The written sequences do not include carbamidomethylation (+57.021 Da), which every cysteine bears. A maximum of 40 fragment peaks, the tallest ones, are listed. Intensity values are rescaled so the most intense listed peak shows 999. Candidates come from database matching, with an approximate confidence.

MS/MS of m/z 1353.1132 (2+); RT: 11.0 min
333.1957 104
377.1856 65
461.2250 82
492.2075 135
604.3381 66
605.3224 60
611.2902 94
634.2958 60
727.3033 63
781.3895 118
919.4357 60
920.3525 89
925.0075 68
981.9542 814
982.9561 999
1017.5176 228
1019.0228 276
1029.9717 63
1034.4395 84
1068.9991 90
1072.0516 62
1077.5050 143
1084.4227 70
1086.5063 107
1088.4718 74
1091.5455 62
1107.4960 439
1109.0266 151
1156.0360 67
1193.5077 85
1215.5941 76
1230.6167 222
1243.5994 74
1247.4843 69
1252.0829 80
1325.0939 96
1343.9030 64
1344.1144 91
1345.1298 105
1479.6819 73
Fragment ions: 333.1957 (y2), 611.2902 (y4), 781.3895 (y6), 1107.4960 (y18++), 377.1856 (b4), 492.2075 (b5), 920.3525 (b9), 1156.0360 (y19-H2O++), 1344.1144 (p-H2O++)
Proposed sequence: GYVGDPSDEYYMVTFLSGIDYWK
Confidence in the match: 90%
PTMs: none | Intensity explained: 21% | Backbone bonds with an ion: 6 of 22 | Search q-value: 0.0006 | Protein's organism: Acetivibrio thermocellus | Order not shown by the fragments: G1-G4, P6-E9, Y10-S17, G18-I19, D20-Y21, W22-K23

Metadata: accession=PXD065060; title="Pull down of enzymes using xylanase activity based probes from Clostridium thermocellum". organism=Acetivibrio thermocellus DSM 2360. The peptides come from proteins digested with trypsin. Run on timsTOF HT.